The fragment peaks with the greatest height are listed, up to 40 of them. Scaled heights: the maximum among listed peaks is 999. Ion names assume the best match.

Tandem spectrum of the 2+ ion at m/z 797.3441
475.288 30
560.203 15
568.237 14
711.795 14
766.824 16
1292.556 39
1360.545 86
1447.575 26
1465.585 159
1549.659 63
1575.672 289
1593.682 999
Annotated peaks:
475.288  y4
1292.556  y11
568.237  b5
560.203  b10++
1360.545  b12
1447.575  b13
1593.682  precursor
Leading candidate: TAEHEAAQQDLQSK with a calcium ion in place of two protons (+37.947 Da) (unlocalised) (0.40)
Neutral mass: 1592.674 Da

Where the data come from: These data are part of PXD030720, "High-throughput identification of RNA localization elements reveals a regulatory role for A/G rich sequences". This sample is of Mus musculus origin. Sample conditions: material: RNA pull-down eluate from differentiated neuronal cell lysate; extract: desthiobiotinylated RNA affinity purification. The digestion used trypsin. Source instrument: Q Exactive HF. Note that fragments of known charge are reported as if singly charged.